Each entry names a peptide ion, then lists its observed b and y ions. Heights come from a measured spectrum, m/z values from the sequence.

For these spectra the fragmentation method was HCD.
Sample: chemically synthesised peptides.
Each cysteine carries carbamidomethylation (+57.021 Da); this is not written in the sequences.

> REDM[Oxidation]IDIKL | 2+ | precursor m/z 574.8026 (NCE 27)
132.102 19 y1
260.197 286 y2
274.610 8 b4++
286.151 6 b2
331.152 16 b5++
373.281 308 y3
388.666 66 b6++
401.178 60 b3
488.308 17 y4
509.255 28 b8++
548.213 51 b4
601.392 5 y5
661.297 54 b5
748.427 19 y6
776.324 999 b6
889.408 820 b7
1017.503 25 b8

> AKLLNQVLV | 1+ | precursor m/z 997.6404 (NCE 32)
200.139 357 b2
231.170 21 y2
313.223 305 b3
330.239 47 y3
426.307 371 b4
458.297 30 y4
540.350 508 b5
572.340 36 y5
668.409 499 b6
767.477 999 b7
880.561 507 b8
926.603 43 y8

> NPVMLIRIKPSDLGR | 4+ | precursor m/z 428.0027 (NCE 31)
173.116 24 y3++
175.119 357 y1
232.140 316 y2
311.171 22 b3
322.672 347 y6++
345.224 999 y3
347.877 78 y9+++
385.572 431 y10+++
386.719 28 y7++
417.253 75 b11+++
423.266 965 y11+++
460.251 173 y4
466.947 590 y12+++
499.969 354 y13+++
532.320 139 y14+++
533.334 32 b9++
547.283 172 y5
577.854 188 y10++
634.396 457 y11++
644.336 306 y6
699.916 555 y12++
749.450 128 y13++

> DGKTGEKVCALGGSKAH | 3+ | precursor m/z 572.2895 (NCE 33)
156.077 999 y1
173.056 45 b2
227.114 231 y2
278.646 61 y6++
301.151 144 b3
335.188 78 y7++
355.209 48 y3
402.198 190 b4
408.217 85 b8++
442.241 68 y4
450.721 100 y9++
488.232 103 b9++
499.262 150 y5
500.256 73 y10++
523.750 125 b10++
556.284 839 y6
564.303 91 y11++
580.292 120 b11++
588.262 138 b6
628.824 32 y12++
657.335 340 y13++
669.368 346 y7
707.859 824 y14++
716.357 92 b7
740.405 244 y8
744.877 54 b15++
780.396 166 b16++
815.426 84 b8
900.436 198 y9
999.504 86 y10
1046.494 29 b10

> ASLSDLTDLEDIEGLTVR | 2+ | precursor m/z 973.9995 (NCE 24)
175.119 226 y1
274.187 171 y2
359.193 117 b4
375.235 442 y3
474.219 208 b5
488.319 94 y4
545.341 438 y5
587.304 193 b6
674.383 452 y6
688.351 174 b7
787.467 185 y7
803.378 227 b8
838.423 76 y15++
894.965 120 y16++
902.494 565 y8
916.462 164 b9
1031.537 834 y9
1045.505 88 b10
1144.621 571 y10
1160.532 84 b11
1259.648 703 y11
1273.616 69 b12
1360.695 999 y12
1402.658 88 b13
1473.780 265 y13
1588.807 269 y14
1675.839 140 y15

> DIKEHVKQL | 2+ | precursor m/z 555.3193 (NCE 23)
132.102 40 y1
229.118 63 b2
260.160 334 y2
388.255 266 y3
425.743 65 b7++
441.264 379 y7++
486.256 116 b4
489.772 999 b8++
497.806 715 y8++
623.315 78 b5
624.383 146 y5
722.383 342 b6
753.425 175 y6
850.478 470 b7
881.520 170 y7

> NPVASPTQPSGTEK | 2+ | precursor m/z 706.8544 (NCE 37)
147.113 49 y1
212.103 262 b2
311.171 414 b3
382.208 95 b4
472.738 70 y9++
521.257 56 y5
618.309 999 y6
847.416 85 y8
944.468 429 y9
1031.500 225 y10
1102.537 306 y11

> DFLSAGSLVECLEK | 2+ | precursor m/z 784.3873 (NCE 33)
147.113 107 y1
263.103 999 b2
276.155 116 y2
376.187 224 b3
389.239 105 y3
463.219 84 b4
534.256 21 b5
549.270 273 y4
591.277 31 b6
678.309 294 b7
678.313 294 y5
777.381 225 y6
890.462 105 b9
890.465 105 y7
977.497 111 y8
1034.519 386 y9
1105.556 245 y10
1192.588 354 y11
1305.672 33 y12

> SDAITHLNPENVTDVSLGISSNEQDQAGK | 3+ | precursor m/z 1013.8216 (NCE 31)
147.113 109 y1
203.066 95 b2
204.134 193 y2
274.103 103 b3
275.171 209 y3
403.230 141 y4
518.257 239 y5
539.762 130 b10++
596.783 309 b11++
646.315 759 y6
646.318 759 b12++
696.841 196 b13++
738.378 231 b7
754.355 203 b14++
775.358 146 y7
847.405 162 b16++
852.421 956 b8
889.401 250 y8
949.474 110 b9
976.433 360 y9
1063.465 999 y10
1078.516 232 b10
1176.549 388 y11
1192.559 183 b11
1233.571 774 y12
1291.628 284 b12
1346.655 118 y13
1433.687 230 y14

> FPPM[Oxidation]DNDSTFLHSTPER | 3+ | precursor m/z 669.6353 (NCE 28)
175.119 78 y1
245.128 203 b2
363.680 98 y6++
401.214 65 y3
420.222 34 y7++
493.756 16 y8++
502.262 42 y4
587.796 84 y10++
589.294 186 y5
726.353 166 y6
759.845 30 y13++
833.362 100 y14++
839.437 56 y7
881.889 999 y15++